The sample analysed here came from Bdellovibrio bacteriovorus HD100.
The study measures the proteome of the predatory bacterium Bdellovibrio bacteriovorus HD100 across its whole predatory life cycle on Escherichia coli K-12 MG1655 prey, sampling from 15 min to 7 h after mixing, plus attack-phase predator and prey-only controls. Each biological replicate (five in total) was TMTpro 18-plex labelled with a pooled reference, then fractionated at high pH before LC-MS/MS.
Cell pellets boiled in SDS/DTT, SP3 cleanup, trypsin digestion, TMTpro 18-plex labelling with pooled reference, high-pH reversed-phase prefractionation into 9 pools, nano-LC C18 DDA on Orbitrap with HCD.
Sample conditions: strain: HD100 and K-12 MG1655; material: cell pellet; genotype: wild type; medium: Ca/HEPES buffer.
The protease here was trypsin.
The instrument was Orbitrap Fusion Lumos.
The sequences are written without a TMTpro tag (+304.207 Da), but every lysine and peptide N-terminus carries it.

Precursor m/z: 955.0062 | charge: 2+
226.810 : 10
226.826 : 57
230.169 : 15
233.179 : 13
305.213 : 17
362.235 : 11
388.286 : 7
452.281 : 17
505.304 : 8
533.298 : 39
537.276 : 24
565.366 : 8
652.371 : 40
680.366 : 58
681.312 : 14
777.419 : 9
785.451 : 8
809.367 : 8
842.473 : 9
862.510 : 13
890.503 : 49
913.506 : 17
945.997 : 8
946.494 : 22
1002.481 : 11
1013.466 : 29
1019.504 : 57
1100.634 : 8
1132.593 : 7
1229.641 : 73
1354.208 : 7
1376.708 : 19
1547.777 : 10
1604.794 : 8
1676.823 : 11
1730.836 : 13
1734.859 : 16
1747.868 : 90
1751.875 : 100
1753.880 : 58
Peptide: GGNFPLPLQFNNMR [secure, 99%]
Calculated mass: 1908.0001 Da
Error: -1.2 ppm
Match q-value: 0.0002
Residues whose order the peaks leave open: G2-N3, P7-L8, F10-R14
Annotated peaks:
305.21 → intact tag
362.24 → b1
452.28 → int LPLQ
505.30 → a3
533.30 → b3
652.37 → a4
680.37 → b4
681.31 → y5
777.42 → b5
809.37 → y6
862.51 → a6
890.50 → b6
946.00 → prec-H2O++
946.49 → prec-NH3++
1002.48 → y8-NH3
1019.50 → y8
1100.63 → b8
1132.59 → y9
1229.64 → y10
1376.71 → y11
1547.78 → y13